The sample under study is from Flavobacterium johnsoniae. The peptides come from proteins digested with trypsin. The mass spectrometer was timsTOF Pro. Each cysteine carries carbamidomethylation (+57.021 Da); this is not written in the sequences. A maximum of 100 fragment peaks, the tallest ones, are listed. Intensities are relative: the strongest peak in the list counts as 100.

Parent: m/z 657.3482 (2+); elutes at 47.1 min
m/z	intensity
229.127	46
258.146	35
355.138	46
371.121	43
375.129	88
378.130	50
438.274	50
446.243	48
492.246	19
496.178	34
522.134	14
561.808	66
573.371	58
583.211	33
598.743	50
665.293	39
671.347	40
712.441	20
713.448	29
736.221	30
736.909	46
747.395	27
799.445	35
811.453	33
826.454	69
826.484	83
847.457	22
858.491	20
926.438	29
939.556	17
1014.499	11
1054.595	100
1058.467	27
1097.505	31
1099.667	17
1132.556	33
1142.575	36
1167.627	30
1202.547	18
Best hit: MQDINPNLIQK 99%
Mods: none | Chemical formula: C56H96N16O18S | Monoisotopic mass: 1312.6809 Da | Backbone bonds with an ion: 5 of 10 | Measured neutral mass: 1312.682 Da | Order not fixed by the main ion series: M1-Q2, P6-L8, I9-K11
Ions assigned: 712.44 -> y6; 826.48 -> y7; 939.56 -> y8; 1054.60 -> y9; 375.13 -> b3; 926.44 -> b8; 258.15 -> y2-NH3; 438.27 -> internal PNLI